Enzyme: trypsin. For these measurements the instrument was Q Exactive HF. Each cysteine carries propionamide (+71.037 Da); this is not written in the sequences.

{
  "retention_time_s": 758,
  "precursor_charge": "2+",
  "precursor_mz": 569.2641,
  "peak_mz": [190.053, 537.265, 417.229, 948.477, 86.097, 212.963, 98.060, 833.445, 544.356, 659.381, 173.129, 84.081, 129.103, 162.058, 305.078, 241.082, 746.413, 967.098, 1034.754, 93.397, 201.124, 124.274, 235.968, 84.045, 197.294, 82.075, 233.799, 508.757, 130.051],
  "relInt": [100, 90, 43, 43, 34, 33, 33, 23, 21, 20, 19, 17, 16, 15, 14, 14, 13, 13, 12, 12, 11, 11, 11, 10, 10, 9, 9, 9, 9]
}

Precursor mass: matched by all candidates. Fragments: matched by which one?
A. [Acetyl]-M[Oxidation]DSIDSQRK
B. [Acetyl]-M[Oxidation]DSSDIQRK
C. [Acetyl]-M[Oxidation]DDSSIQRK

The answer is B. Matched b and y ion counts: 6 for A, 8 for B and 6 for C.

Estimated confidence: 99%
Explained peaks: immonium Q-NH3 = 84.045 | immonium K-NH3 = 84.081 | immonium L/I = 86.097 | y1-H2O = 129.103 | a1 = 162.058 | b1 = 190.053 | b2-CH4SO = 241.082 | b2 = 305.078 | y7++ = 417.229 | prec-CH4SO++ = 537.265 | y4 = 544.356 | y5 = 659.381 | y6 = 746.413 | y7 = 833.445 | y8 = 948.477